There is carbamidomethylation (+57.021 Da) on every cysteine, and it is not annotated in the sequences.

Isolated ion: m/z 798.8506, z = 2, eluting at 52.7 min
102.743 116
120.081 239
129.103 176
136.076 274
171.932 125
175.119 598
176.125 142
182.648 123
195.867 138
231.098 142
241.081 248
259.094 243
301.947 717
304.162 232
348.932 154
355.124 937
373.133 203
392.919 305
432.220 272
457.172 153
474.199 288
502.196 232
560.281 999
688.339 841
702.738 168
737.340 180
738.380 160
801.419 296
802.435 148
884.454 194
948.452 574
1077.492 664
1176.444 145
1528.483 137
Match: EENFEM[Oxidation]LQQQER [99%]
Modified residues: oxidation on M6
Formula: C65H101N19O26S
Mass error: -1.2 ppm
Explained intensity: 65%
Cleavages seen: 10 of 11
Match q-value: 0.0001
Order taken from the database: none
Annotated peaks:
102.743 116 ?
120.081 239 imm(F)
129.103 176 ?
136.076 274 ?
171.932 125 ?
175.119 598 y1
176.125 142 ?
182.648 123 ?
195.867 138 ?
231.098 142 a2
241.081 248 b2-H2O
259.094 243 b2
301.947 717 ?
304.162 232 y2
348.932 154 ?
355.124 937 b3-H2O
373.133 203 b3
392.919 305 ?
432.220 272 y3
457.172 153 ?
474.199 288 ?
502.196 232 b4-H2O
560.281 999 y4
688.339 841 y5
702.738 168 ?
737.340 180 ?
738.380 160 ?
801.419 296 y6
802.435 148 ?
884.454 194 y7-CH4SO
948.452 574 y7
1077.492 664 y8
1176.444 145 ?
1528.483 137 ?

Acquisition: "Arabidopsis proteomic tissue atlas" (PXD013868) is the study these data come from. Biological source: Arabidopsis thaliana. Recorded for this sample: strain: Columbia-0; genotype: wild type. Peptides were generated by digestion with trypsin. Tandem mass spectra were obtained on Q Exactive HF by means of HCD fragmentation.